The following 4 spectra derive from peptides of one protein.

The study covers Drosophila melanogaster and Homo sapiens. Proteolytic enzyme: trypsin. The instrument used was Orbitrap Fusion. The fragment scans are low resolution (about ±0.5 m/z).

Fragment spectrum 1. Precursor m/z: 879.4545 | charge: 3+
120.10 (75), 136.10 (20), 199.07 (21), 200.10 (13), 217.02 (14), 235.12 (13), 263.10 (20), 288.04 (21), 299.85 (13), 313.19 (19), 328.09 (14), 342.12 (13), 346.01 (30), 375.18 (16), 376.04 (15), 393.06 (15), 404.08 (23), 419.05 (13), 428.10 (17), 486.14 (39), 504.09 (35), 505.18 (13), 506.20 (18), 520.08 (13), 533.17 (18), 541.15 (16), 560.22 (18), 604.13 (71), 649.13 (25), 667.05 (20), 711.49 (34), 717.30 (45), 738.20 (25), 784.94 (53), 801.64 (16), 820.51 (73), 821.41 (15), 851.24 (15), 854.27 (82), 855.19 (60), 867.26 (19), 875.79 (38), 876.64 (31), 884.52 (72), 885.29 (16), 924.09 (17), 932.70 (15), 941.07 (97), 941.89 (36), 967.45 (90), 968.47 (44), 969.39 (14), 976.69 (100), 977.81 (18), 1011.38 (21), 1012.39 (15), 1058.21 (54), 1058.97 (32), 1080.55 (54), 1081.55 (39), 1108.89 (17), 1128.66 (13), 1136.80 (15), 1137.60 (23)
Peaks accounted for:
y3 +QTR 404.08
y4 +E 533.17
y5 +A 604.13
y6 +I 717.30
y7 +H 854.27
y8 +I 967.45
y9 +I 1080.55
y12++ +NNI 711.49
y13++ +F 784.94
y14++ +A 820.51
y15++ +Q 884.52
y16++ +L 941.07
y17++ +A 976.69
y18++ +Y 1058.21
y20++ +GT 1137.60
b2 +ES 217.02
b2-H2O 199.07
b3-H2O 346.01
b5-H2O 504.09
b7-H2O 738.20
b8-H2O 851.24
a4 393.06
F immonium 120.10
Y immonium 136.10
b5-H2O isotope 505.18
y8 isotope 968.47
y9 isotope 1081.55
Call: ESFGTYALQAFNNIIIHIAEQTR
P(correct): 99%
Not ruled out: nothing close

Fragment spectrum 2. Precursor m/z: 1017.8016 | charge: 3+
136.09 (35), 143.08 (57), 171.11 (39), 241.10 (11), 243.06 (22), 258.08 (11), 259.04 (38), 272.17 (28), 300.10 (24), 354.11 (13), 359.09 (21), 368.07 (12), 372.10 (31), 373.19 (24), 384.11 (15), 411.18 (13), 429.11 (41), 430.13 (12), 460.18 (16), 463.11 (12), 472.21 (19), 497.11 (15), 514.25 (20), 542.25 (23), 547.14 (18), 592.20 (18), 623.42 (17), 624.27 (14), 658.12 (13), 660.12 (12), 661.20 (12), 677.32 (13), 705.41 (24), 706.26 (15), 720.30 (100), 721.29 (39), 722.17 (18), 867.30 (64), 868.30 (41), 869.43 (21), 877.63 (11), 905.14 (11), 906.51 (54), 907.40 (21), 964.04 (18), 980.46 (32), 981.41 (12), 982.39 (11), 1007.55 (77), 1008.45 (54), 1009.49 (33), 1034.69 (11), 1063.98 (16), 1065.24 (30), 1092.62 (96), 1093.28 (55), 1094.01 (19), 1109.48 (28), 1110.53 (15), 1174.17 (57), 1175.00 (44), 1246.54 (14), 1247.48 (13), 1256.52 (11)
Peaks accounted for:
y3 +TPR 373.19
y4 +S 460.18
y6 +PY 720.30
y7 +F 867.30
y8 +I 980.46
y9 +E 1109.48
y10 +H 1246.54
y15++ 906.51
y16++ +D 964.04
y17++ +S 1007.55
y18++ +I 1063.98
y19++ +G 1092.62
y20++ +Y 1174.17
b2 +GL 171.11
b3 +E 300.10
b4 +E 429.11
b5 +L 542.25
b19++ 1093.28
b4-H2O 411.18
a2 143.08
a5 514.25
a6 677.32
y2 or a3 272.17
y11++ or b6 705.41
Y immonium 136.09
b4 isotope 430.13
y6 isotope 721.29
y8 isotope 981.41
y9 isotope 1110.53
y10 isotope 1247.48
Call: GLEELYYGISDGTDEYHEIFPYSTPR
P(correct): 99%
Not ruled out: nothing close

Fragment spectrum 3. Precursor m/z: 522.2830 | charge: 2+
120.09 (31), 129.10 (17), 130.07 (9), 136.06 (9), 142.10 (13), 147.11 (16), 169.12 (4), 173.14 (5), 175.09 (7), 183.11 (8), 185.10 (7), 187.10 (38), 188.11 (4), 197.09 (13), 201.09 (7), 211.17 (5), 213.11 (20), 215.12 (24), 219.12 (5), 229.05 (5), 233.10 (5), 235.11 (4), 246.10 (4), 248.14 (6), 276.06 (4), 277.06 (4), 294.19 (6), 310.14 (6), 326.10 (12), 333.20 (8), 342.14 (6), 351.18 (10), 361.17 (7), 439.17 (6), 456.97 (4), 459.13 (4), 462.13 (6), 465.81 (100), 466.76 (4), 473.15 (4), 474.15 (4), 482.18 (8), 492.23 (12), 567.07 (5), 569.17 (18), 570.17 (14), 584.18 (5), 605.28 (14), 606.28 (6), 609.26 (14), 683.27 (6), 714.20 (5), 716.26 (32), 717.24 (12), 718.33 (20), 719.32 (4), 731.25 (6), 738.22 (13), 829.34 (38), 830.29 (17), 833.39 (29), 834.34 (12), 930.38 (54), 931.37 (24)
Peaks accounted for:
y1 +K 147.11
y2 +F 294.19
y3 +G 351.18
y4 +M 482.18
y5 +S 569.17
y6 +F 716.26
y7 +L 829.34
y8 +T 930.38
y8++ 465.81
b2 +IT 215.12
y1-H2O 129.10
y2-NH3 277.06
y3-H2O 333.20
b2-H2O 197.09
b3-H2O 310.14
a2 187.10
F immonium 120.09
y6 isotope 717.24
y7 isotope 830.29
y8 isotope 931.37
Call: ITLFSMGFK
P(correct): 99%
Not ruled out: nothing close

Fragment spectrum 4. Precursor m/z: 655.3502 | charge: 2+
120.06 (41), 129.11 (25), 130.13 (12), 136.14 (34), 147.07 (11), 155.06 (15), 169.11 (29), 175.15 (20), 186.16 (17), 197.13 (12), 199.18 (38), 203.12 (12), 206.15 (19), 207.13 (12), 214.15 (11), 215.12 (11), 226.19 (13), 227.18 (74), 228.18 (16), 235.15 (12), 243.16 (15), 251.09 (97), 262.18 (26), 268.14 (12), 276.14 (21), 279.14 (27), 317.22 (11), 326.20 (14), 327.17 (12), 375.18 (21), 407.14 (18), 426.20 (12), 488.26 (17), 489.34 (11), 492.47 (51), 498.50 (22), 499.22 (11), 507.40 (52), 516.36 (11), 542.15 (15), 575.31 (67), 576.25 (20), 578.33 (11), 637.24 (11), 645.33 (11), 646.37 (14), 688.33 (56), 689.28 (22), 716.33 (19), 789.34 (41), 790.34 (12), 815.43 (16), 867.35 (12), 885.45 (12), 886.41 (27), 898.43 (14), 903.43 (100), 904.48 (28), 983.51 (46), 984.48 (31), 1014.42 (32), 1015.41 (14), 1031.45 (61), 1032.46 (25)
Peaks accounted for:
y1 +R 175.15
y2 +S 262.18
y3 +L 375.18
y4 +L 488.26
y5 +S 575.31
y6 +L 688.33
y7 +T 789.34
y8 +N 903.43
y9 +Q 1031.45
y9++ 516.36
b2 +MF 279.14
b3 +Q 407.14
y8-H2O 885.45
y8-NH3 886.41
a2 251.09
p-H2O++ 646.37
F immonium 120.06
y5 isotope 576.25
y6 isotope 689.28
y7 isotope 790.34
y8 isotope 904.48
y9 isotope 1032.46
Call: MFQNTLSLLSR
P(correct): 99%
Not ruled out: nothing close

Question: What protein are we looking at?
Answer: Relative of woc, isoform C (row, A0A0B4KER0, Drosophila melanogaster).

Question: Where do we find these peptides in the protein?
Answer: ITLFSMGFK (474-482), MFQNTLSLLSR (512-522), ESFGTYALQAFNNIIIHIAEQTR (536-558), GLEELYYGISDGTDEYHEIFPYSTPR (706-731).

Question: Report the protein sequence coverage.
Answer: Of 1301 residues, they cover 69 (5%).